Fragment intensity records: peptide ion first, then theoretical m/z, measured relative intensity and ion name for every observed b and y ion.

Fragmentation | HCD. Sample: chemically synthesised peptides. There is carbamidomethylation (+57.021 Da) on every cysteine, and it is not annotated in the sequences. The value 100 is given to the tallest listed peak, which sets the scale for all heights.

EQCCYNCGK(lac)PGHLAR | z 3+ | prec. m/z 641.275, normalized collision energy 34
```text
175.119	6 y1
246.156	6 y2
248.653	4 y4 2+
258.108	4 b2
277.164	2 y5 2+
325.690	15 y6 2+
359.240	7 y3
418.139	2 b3
425.748	2 y7 2+
454.259	2 y8 2+
496.299	5 y4
553.320	8 y5
650.373	100 y6
850.489	5 y7
855.276	1 b6
907.511	16 y8
```

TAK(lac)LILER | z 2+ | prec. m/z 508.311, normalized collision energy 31
```text
173.092	52 b2
175.119	42 y1
265.668	1 y4 2+
300.192	1 b5 2+
304.162	16 y2
322.211	1 y5 2+
373.208	34 b3
417.246	42 y3
422.269	31 y6 2+
457.787	1 y7 2+
486.292	8 b4
530.330	75 y4
599.376	2 b5
643.414	100 y5
712.460	1 b6
843.530	72 y6
914.567	8 y7
```

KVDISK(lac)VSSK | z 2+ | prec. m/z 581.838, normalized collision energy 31
```text
147.113	22 y1
228.171	18 b2
234.145	17 y2
321.177	24 y3
343.198	14 b3
354.200	1 y6 2+
372.219	4 b6 2+
420.245	15 y4
465.269	2 b8 2+
517.790	1 y9 2+
620.361	10 y5
707.393	29 y6
743.430	9 b6
820.477	30 y7
842.498	7 b7
929.530	5 b8
935.504	100 y8
1016.562	8 b9
1034.573	51 y9
```

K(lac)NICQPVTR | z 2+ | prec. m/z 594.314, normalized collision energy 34
```text
175.119	19 y1
276.167	17 y2
315.166	93 b2
375.235	5 y3
428.250	45 b3
456.734	1 b7 2+
472.288	100 y4
600.346	39 y5
```

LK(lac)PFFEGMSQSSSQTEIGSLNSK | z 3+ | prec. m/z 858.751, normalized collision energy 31
```text
147.113	39 y1
234.145	31 y2
314.207	100 b2
348.188	36 y3
359.708	7 y7 2+
411.260	5 b3
417.723	5 b6 2+
461.272	23 y4
548.304	15 y5
558.329	12 b4
605.325	97 y6
625.815	5 y12 2+
705.397	15 b5
718.409	50 y7
733.360	17 y14 2+
834.440	20 b6
842.396	3 y16 2+
847.452	11 y8
891.461	41 b7
948.500	41 y9
985.464	2 b17 2+
1022.502	10 b8
1131.023	4 y21 2+
1163.590	13 y11
1214.570	1 b22 2+
1237.592	17 b10
1250.622	22 y12
1465.713	1 y14
```

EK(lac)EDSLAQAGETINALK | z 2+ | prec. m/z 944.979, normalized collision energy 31
```text
147.113	91 y1
260.197	23 y2
330.166	100 b2
331.234	58 y3
445.277	39 y4
459.209	30 b3
558.361	12 y5
659.409	27 y6
661.268	15 b5
715.878	5 y14 2+
774.352	12 b6
788.451	14 y7
845.473	98 y8
916.510	50 y9
973.447	2 b8
1044.568	17 y10
1115.605	79 y11
1228.690	22 y12
1315.722	36 y13
1430.749	18 y14
1559.791	2 y15
```

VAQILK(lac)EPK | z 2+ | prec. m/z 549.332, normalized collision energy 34
```text
147.113	22 y1
171.113	43 b2
244.166	100 y2
299.171	57 b3
343.708	9 y5 2+
373.208	18 y3
412.255	5 b4
573.324	55 y4
686.408	100 y5
799.492	86 y6
927.551	33 y7
998.588	34 y8
```

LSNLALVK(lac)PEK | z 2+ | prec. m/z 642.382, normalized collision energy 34
```text
147.113	15 y1
201.123	9 b2
276.155	5 y2
315.166	35 b3
373.208	100 y3
393.242	1 y6 2+
428.250	8 b4
499.287	7 b5
573.324	40 y4
612.372	2 b6
672.393	24 y5
711.440	2 b7
785.477	40 y6
856.514	65 y7
969.598	12 y8
1083.641	10 y9
1170.673	10 y10
```

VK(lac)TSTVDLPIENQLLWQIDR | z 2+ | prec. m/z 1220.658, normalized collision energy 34
```text
175.119	30 y1
290.146	5 y2
300.192	45 b2
401.239	28 b3
403.230	7 y3
488.271	5 b4
531.289	14 y4
717.368	25 y5
830.452	9 y6
926.502	3 y15 2+
943.536	7 y7
1071.595	5 y8
1185.637	11 y9
1314.680	16 y10
1427.764	5 y11
1524.817	100 y12
1637.901	18 y13
1752.928	18 y14
1851.996	4 y15
```

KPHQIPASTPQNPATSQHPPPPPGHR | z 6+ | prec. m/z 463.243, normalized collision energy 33
```text
156.593	1 y2 2+
175.119	16 y1
226.155	17 b2
233.630	4 y4 2+
246.140	5 b4 2+
282.156	12 y5 2+
285.493	6 y8 3+
302.682	14 b5 2+
312.178	4 y2
330.682	28 y6 2+
331.179	11 y9 3+
351.208	10 b6 2+
363.214	5 b3
369.199	21 y3
379.209	44 y7 2+
386.727	9 b7 2+
427.735	72 y8 2+
430.243	7 b8 2+
436.558	2 y12 3+
466.249	100 b13 3+
466.252	100 y4
480.767	21 b9 2+
491.272	23 b4
492.588	22 y14 3+
496.265	7 y9 2+
529.293	3 b10 2+
560.294	3 y10 2+
563.305	47 y5
593.322	8 b11 2+
595.308	3 b17 3+
603.810	7 y11 2+
604.357	38 b5
650.344	7 b12 2+
654.334	25 y12 2+
660.358	43 y6
689.852	24 y13 2+
738.379	12 y14 2+
757.410	48 y7
772.446	11 b7
854.463	88 y8
859.478	11 b8
960.526	21 b9
991.522	2 y9
```

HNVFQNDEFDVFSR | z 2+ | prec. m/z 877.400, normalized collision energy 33
```text
175.119	16 y1
252.109	100 b2
262.151	5 y2
351.178	41 b3
409.219	12 y3
498.246	13 b4
508.288	52 y4
623.315	10 y5
626.305	6 b5
702.315	1 y11 2+
740.347	2 b6
770.383	14 y6
855.374	5 b7
899.426	28 y7
984.417	2 b8
1014.453	17 y8
1128.496	37 y9
1131.485	1 b9
1246.512	8 b10
1256.554	28 y10
1345.581	3 b11
1403.623	73 y11
1502.691	51 y12
1616.734	32 y13
```

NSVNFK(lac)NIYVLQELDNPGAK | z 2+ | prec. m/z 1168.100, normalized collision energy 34
```text
147.113	23 y1
202.082	30 b2
218.150	9 y2
301.151	31 b3
372.224	96 y4
486.267	32 y5
562.262	15 b5
601.294	15 y6
714.378	14 y7
843.421	18 y8
971.479	16 y9
1084.563	31 y10
1183.632	25 y11
1346.695	100 y12
```

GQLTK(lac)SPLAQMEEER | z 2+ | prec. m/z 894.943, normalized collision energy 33
```text
175.119	69 y1
186.087	49 b2
299.171	18 b3
304.162	14 y2
400.219	9 b4
892.383	22 y7
1102.520	100 y9
1189.552	62 y10
1389.668	30 y11
1490.716	19 y12
```